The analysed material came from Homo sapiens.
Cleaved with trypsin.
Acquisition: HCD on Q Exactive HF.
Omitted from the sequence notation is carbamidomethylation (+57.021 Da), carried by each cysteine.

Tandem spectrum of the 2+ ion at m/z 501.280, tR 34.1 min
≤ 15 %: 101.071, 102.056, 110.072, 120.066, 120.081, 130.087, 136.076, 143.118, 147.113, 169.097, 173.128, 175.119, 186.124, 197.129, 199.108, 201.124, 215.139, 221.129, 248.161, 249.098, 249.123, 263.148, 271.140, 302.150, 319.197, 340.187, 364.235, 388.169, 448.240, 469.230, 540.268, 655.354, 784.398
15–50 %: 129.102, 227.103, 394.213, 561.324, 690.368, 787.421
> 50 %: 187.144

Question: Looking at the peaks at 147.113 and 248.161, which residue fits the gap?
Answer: The residue mass of threonine (T) is 101.048, which matches the gap of 101.048.

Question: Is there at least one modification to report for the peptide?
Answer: No, none.

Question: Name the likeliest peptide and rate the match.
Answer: TLPELEATK
Match confidence: 99%

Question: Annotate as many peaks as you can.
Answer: a2 187.14 | y7^2 394.21 | y7 787.42 | internal-PE 227.10 | y5 561.32 | y1-H2O 129.10 | y6 690.37 | internal-PE-CO 199.11 | b2 215.14 | y1 147.11 | y3 319.20 | internal-LPE 340.19 | internal-PELE 469.23 | y1-NH3 130.09 | imm E 102.06 | y4 448.24 | internal-PELEA 540.27 | b2-H2O 197.13 | y2 248.16

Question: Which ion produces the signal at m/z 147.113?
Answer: m/z 147.113 is assigned as y1, that is, the last residue (K), charge 1+.